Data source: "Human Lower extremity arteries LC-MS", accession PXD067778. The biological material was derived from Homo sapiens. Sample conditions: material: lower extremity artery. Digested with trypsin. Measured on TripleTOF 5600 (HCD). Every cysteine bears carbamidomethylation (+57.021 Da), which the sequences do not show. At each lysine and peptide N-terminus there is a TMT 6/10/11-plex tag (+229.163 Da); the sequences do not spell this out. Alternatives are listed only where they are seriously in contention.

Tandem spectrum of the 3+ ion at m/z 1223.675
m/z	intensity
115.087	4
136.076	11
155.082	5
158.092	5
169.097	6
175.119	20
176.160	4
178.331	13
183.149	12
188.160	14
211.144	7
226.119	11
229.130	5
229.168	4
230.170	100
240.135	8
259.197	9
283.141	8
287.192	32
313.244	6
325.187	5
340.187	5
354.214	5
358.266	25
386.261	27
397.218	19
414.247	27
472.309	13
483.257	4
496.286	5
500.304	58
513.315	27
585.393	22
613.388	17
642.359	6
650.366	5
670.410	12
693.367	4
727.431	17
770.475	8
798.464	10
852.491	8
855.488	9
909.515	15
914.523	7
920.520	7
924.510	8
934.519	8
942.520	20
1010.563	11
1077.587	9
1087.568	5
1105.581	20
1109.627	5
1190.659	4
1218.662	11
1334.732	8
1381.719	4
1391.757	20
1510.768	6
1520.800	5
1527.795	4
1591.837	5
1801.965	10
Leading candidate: GVNIGGAGSYIYEKPLAEGPQVTGPIEVPAAR (prob. 99%)
Modifications: only the fixed ones | Theoretical neutral mass: 3667.9979 Da | Bonds covered: 26 of 31 | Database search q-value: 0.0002 | Protein match: Cysteine-rich protein 2 (CRIP2, P52943) | Position in protein: 66-97 | Taxon: Homo sapiens
Peak annotations:
ion	m/z
y1	175.119
y4	414.247
y5	513.315
y6	642.359
y8	852.491
y9	909.515
y10	1010.563
y11	1109.627
y13	1334.732
y14	1391.757
y15	1520.800
y16	1591.837
y18	1801.965
b1	287.192
b2	386.261
b3	500.304
b4	613.388
b5	670.410
b6	727.431
b7	798.464
b8	855.488
b9	942.520
b10	1105.581
b11	1218.662
b12	1381.719
b13	1510.768
b14^2+	934.519
y1-17	158.092
y2-17	229.130
y4-17	397.218
y5-17	496.286
b9-18	924.510
b10-18	1087.568
a1	259.197
a2	358.266
a3	472.309
a4	585.393
a7	770.475
a9	914.523
a10	1077.587
internal GP	155.082
internal PA	169.097
internal PL-28	183.149
internal PL	211.144
internal PQ	226.119
internal PAA	240.135
internal GPQ	283.141
internal PQV	325.187
internal PIE	340.187
internal PQVTG	483.257
internal YEK	650.366
immonium Y	136.076
tag ion	230.170